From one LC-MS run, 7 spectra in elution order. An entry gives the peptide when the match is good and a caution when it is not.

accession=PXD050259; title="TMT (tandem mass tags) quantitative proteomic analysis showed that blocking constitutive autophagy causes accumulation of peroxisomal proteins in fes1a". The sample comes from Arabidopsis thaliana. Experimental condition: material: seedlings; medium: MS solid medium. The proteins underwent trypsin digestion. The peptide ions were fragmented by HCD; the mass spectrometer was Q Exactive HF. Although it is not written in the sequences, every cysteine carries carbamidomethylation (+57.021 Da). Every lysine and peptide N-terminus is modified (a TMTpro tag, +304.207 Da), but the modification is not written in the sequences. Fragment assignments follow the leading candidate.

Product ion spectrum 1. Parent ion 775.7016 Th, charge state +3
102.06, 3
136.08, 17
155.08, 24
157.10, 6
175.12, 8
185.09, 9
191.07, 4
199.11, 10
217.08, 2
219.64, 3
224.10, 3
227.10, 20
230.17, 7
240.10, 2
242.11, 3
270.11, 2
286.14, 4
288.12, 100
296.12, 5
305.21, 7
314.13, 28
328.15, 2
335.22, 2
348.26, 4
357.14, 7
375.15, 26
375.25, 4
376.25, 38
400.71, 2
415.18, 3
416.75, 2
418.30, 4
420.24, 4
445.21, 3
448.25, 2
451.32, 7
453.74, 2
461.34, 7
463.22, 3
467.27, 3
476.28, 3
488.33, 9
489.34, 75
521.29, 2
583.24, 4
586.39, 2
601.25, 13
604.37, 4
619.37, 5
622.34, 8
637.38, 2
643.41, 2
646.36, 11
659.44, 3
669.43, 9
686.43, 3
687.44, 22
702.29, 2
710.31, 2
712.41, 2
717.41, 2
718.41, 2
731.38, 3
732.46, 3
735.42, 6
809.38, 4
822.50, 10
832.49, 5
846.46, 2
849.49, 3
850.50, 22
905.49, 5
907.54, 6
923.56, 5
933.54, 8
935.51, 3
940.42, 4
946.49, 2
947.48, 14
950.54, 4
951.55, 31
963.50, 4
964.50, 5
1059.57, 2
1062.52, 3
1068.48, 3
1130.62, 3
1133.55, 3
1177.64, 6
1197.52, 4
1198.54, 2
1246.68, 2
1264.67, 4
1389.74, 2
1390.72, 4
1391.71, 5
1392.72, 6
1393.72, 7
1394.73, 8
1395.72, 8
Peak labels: 175.12 -> y1+ +R, 710.31 -> y6+, 420.24 -> b1+ +D, 521.29 -> b2+ +T, 622.34 -> b3+ +T, 735.42 -> b4+ +L, 963.50 -> b7+ +NGG, 809.38 -> y7-CH4SO+, 940.42 -> y8-CH4SO+, 1068.48 -> y9-CH4SO+, 1197.52 -> y10-CH4SO+, 717.41 -> b4-H2O+, 935.51 -> a7+, 102.06 -> Imm-E, 136.08 -> Imm-Y, 305.21 -> tag ion, 718.41 -> b4-H2O+ iso1
Interpretation: DTTLNGGVEQMYTEM(+15.99)ASR via the M+2 peak
Posterior probability: 0.50

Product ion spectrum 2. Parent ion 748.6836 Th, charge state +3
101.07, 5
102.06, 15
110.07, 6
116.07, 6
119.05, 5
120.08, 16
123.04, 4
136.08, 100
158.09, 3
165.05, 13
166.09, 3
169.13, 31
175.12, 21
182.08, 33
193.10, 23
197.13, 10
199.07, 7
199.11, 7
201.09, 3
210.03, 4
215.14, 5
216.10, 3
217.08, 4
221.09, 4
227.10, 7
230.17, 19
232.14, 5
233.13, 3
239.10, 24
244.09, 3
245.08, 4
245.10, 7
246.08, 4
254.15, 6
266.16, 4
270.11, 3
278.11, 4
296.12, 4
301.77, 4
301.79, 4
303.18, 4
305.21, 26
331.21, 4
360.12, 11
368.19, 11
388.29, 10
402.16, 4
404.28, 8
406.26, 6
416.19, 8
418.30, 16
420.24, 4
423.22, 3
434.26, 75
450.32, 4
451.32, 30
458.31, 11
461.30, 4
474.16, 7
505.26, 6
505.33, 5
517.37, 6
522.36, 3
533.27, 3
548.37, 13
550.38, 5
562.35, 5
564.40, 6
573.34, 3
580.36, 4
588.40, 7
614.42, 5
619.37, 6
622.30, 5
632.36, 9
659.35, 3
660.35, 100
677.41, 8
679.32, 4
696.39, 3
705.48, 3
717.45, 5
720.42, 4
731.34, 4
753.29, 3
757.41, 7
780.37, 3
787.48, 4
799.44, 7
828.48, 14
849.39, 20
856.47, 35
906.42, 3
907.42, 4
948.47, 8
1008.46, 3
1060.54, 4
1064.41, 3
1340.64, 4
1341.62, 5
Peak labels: 182.08 -> y1+ +Y, 239.10 -> y2+ +G, 402.16 -> y3+ +Y, 434.26 -> b1+ +E, 660.35 -> b3+ +PE, 757.41 -> b4+ +P, 856.47 -> b5+ +V, 221.09 -> y2-H2O+, 406.26 -> a1+, 632.36 -> a3+, 828.48 -> a5+, 254.15 -> internal-PVG, 278.11 -> internal-GYG, 360.12 -> internal-PM(+15.99)D, 368.19 -> internal-PVGN, 423.22 -> internal-PEPV, 474.16 -> internal-NPM(+15.99)D, 102.06 -> Imm-E, 136.08 -> Imm-Y, 305.21 -> tag ion
Interpretation: EPEPVPVGNPM(+15.99)DNSGYGY via the M+2 peak
Posterior probability: 0.85
Modified residues: oxidation on M11
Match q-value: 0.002
Species: Arabidopsis thaliana

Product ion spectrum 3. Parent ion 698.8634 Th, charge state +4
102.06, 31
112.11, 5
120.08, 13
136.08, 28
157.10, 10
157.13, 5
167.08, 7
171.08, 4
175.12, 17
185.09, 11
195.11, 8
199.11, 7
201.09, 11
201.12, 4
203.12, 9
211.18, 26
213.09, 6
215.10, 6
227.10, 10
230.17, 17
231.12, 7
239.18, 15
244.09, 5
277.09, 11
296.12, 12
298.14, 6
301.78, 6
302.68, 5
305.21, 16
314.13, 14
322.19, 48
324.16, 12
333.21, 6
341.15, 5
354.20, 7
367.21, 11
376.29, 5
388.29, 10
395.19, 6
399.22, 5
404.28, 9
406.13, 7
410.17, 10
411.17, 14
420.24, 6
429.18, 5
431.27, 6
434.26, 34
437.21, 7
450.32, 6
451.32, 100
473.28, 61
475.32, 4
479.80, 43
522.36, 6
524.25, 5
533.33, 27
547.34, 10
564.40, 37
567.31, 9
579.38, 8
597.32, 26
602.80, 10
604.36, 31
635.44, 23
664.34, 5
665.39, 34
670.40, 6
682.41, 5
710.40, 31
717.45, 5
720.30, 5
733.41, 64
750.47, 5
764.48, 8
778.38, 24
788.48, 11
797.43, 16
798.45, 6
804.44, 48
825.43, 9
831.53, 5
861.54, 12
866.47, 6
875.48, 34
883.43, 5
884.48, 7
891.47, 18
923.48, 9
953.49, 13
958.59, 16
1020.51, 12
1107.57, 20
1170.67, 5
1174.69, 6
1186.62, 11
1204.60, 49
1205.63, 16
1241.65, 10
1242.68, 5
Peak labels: 451.32 -> y1+ +K, 564.40 -> y2+ +L, 635.44 -> y3+ +A, 764.48 -> y4+ +E, 861.54 -> y5+ +P, 431.27 -> y5++, 958.59 -> y6+ +P, 479.80 -> y6++, 434.26 -> b1+ +E, 597.32 -> b2+ +Y, 710.40 -> b3+ +L, 797.43 -> b4+ +S, 682.41 -> a3+, 298.14 -> internal-PEA, 324.16 -> internal-EPP, 395.19 -> internal-PPEA, 406.13 -> internal-M(+15.99)EE, 102.06 -> Imm-E, 136.08 -> Imm-Y, 305.21 -> tag ion
Interpretation: EYLSSTGSGIM(+15.99)EEEPPEALK via the M+1 peak
Posterior probability: 0.99
Modified residues: oxidation on M11
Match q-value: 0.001

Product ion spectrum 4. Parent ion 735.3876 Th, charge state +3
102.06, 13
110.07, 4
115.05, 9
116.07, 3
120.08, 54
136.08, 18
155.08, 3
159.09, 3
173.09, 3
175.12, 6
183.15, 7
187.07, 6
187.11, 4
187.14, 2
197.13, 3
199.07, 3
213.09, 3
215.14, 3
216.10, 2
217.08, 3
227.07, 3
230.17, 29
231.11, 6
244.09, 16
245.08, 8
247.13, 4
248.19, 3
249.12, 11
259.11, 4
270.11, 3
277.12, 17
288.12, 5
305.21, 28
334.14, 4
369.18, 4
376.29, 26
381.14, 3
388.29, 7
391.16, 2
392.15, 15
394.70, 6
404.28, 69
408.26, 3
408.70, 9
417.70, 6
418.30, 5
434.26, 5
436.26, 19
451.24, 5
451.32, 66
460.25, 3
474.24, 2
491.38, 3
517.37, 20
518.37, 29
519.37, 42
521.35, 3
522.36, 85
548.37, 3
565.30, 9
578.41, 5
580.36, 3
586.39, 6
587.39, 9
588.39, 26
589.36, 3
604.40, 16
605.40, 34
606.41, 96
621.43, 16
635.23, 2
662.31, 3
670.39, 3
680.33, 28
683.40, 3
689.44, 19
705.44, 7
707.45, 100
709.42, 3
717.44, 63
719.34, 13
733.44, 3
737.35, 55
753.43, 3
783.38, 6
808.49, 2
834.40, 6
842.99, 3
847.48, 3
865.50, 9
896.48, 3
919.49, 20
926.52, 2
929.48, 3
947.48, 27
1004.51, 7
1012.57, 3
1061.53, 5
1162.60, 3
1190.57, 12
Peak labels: 451.32 -> y1+ +K, 522.36 -> y2+ +A, 621.43 -> y3+ +V, 865.50 -> y5+ +ED, 436.26 -> b1+ +M, 565.30 -> b2+ +E, 680.33 -> b3+ +D, 737.35 -> b4+ +G, 834.40 -> b5+ +P, 947.48 -> b6+ +I, 1004.51 -> b7+ +G, 1061.53 -> b8+ +G, 1190.57 -> b9+ +E, 604.40 -> y3-NH3+, 847.48 -> y5-H2O+, 662.31 -> b3-H2O+, 719.34 -> b4-H2O+, 929.48 -> b6-H2O+, 408.26 -> a1+, 919.49 -> a6+, 244.09 -> internal-GGE, 270.11 -> internal-DGP, 334.14 -> internal-GEF, 391.16 -> internal-GGEF, 392.15 -> internal-FED, 102.06 -> Imm-E, 120.08 -> Imm-F, 305.21 -> tag ion, 605.40 -> y3-NH3+ iso1, 606.41 -> y3-NH3+ iso2
Interpretation: MEDGPIGGEFEDVAK via the M+2 peak
Posterior probability: 0.90
Modified residues: only the fixed ones
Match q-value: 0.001

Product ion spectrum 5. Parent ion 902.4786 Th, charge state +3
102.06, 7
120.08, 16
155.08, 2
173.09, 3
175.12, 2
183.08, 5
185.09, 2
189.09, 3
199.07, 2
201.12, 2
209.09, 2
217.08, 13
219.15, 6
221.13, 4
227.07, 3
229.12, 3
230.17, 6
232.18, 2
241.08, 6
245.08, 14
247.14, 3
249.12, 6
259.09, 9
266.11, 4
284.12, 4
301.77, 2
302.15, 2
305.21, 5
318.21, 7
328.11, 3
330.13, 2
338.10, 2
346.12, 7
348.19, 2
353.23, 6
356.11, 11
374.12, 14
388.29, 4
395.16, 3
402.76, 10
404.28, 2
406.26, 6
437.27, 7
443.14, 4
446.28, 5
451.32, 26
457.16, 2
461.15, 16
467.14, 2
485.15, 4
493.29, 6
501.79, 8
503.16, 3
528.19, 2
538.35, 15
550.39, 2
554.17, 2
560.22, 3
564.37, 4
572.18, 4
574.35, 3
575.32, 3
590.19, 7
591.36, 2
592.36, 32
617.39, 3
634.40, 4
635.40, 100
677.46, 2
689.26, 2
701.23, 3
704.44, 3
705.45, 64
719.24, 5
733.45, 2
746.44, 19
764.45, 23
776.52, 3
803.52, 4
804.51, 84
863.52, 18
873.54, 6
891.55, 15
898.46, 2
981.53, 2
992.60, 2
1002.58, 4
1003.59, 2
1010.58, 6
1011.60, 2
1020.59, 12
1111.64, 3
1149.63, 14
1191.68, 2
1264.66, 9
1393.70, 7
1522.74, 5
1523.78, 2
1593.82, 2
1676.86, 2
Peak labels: 451.32 -> y1+ +K, 538.35 -> y2+ +S, 635.40 -> y3+ +P, 318.21 -> y3++, 764.45 -> y4+ +E, 863.52 -> y5+ +V, 1010.58 -> y6+ +F, 1111.64 -> y7+ +T, 406.26 -> b1+ +T, 493.29 -> b2+ +S, 592.36 -> b3+ +V, 705.45 -> b4+ +L, 804.51 -> b5+ +V, 891.55 -> b6+ +S, 1020.59 -> b7+ +E, 1149.63 -> b8+ +E, 1264.66 -> b9+ +D, 1393.70 -> b10+ +E, 1522.74 -> b11+ +E, 617.39 -> y3-H2O+, 746.44 -> y4-H2O+, 574.35 -> b3-H2O+, 873.54 -> b6-H2O+, 1002.58 -> b7-H2O+, 564.37 -> a3+, 677.46 -> a4+, 776.52 -> a5+, 155.08 -> internal-AT-H2O, 173.09 -> internal-AT, 185.09 -> internal-PS, 189.09 -> internal-SE-CO, 199.07 -> internal-SE-H2O, 201.12 -> internal-VE-CO, 217.08 -> internal-SE, 219.15 -> internal-FV-CO, 221.13 -> internal-TF-CO, 227.07 -> internal-ED-H2O, 229.12 -> internal-VE, 241.08 -> internal-EE-H2O, 245.08 -> internal-ED, 247.14 -> internal-FV, 249.12 -> internal-TF, 259.09 -> internal-EE, 328.11 -> internal-SEE-H2O, 330.13 -> internal-EEA, 346.12 -> internal-SEE, 348.19 -> internal-TFV, 356.11 -> internal-EED-H2O, 374.12 -> internal-EED, 461.15 -> internal-SEED, 503.16 -> internal-EEDE, 102.06 -> Imm-E, 120.08 -> Imm-F, 305.21 -> tag ion
Interpretation: TSVLVSEEDEEATFVEPSK via the M+1 peak
Posterior probability: 0.99
Modified residues: only the fixed ones
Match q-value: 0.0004

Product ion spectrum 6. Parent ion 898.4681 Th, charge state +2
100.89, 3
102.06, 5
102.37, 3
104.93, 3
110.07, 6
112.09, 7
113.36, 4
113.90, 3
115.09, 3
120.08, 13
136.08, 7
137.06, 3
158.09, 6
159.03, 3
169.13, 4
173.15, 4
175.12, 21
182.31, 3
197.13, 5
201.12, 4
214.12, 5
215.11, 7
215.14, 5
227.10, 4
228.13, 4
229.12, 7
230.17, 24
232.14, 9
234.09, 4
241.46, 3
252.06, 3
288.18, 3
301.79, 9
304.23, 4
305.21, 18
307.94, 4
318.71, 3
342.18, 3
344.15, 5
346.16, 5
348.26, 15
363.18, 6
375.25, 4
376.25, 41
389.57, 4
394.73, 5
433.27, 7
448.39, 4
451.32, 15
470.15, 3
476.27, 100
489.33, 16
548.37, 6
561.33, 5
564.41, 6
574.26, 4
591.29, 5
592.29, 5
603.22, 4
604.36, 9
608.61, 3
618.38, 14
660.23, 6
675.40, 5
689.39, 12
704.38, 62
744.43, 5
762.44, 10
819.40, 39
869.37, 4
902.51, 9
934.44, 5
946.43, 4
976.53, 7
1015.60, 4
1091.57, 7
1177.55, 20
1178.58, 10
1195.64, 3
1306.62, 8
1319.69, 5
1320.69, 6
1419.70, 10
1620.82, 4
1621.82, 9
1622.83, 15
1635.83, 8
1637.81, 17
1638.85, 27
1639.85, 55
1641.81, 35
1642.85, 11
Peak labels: 175.12 -> y1+ +R, 232.14 -> y2+ +G, 363.18 -> y3+ +M, 476.27 -> y4+ +L, 591.29 -> y5+ +D, 704.38 -> y6+ +L, 819.40 -> y7+ +D, 934.44 -> y8+ +D, 1177.55 -> y11+ +GSV, 1306.62 -> y12+ +E, 1419.70 -> y13+ +I, 376.25 -> b1+ +A, 489.33 -> b2+ +I, 618.38 -> b3+ +E, 675.40 -> b4+ +G, 762.44 -> b5+ +S, 976.53 -> b7+ +VD, 1091.57 -> b8+ +D, 1319.69 -> b10+ +LD, 1620.82 -> b13+ +LMG, 158.09 -> y1-NH3+, 215.11 -> y2-NH3+, 346.16 -> y3-NH3+, 574.26 -> y5-NH3+, 744.43 -> b5-H2O+, 348.26 -> a1+, 201.12 -> internal-DL-CO, 229.12 -> internal-DL, 344.15 -> internal-DDL, 102.06 -> Imm-E, 112.09 -> Imm-R-NH3, 305.21 -> tag ion, 592.29 -> y5+ iso1, 1320.69 -> b10+ iso1, 1621.82 -> b13+ iso1, 1622.83 -> b13+ iso2
Interpretation: AIEGSVDDLDLMGR via the M+1 peak
Posterior probability: 0.99
Modified residues: only the fixed ones
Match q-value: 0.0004

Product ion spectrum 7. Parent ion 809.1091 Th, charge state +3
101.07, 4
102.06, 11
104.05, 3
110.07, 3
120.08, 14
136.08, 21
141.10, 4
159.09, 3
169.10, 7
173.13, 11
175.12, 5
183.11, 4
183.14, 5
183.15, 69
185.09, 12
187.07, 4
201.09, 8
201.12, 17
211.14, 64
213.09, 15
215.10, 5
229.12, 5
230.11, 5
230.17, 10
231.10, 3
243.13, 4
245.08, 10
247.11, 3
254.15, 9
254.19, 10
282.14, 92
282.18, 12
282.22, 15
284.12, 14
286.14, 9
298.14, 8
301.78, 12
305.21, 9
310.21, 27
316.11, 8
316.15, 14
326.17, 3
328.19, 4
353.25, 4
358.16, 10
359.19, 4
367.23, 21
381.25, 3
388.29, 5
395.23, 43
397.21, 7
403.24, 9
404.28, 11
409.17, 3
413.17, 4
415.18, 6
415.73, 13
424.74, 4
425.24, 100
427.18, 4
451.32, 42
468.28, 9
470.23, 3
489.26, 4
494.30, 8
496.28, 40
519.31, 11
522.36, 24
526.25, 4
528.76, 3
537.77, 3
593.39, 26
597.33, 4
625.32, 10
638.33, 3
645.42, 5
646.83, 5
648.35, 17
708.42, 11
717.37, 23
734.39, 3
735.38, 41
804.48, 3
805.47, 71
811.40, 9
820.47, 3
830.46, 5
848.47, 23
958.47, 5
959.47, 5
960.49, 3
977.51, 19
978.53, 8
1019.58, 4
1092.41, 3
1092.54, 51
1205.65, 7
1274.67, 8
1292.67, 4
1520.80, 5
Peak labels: 451.32 -> y1+ +K, 522.36 -> y2+ +A, 593.39 -> y3+ +A, 708.42 -> y4+ +D, 805.47 -> y5+ +P, 403.24 -> y5++, 1019.58 -> y7+ +DV, 404.28 -> b1+ +V, 519.31 -> b2+ +D, 648.35 -> b3+ +E, 735.38 -> b4+ +S, 848.47 -> b5+ +L, 977.51 -> b6+ +E, 1092.54 -> b7+ +D, 717.37 -> b4-H2O+, 830.46 -> b5-H2O+, 820.47 -> a5+, 284.12 -> internal-PDA, 298.14 -> internal-DLS-H2O, 316.15 -> internal-DLS, 328.19 -> internal-LDV, 358.16 -> internal-LED, 425.24 -> internal-LDVP, 427.18 -> internal-DVPD, 102.06 -> Imm-E, 305.21 -> tag ion
Interpretation: VDESLEDLSLDVPDAAK via the M+1 peak
Posterior probability: 0.99
Modified residues: only the fixed ones
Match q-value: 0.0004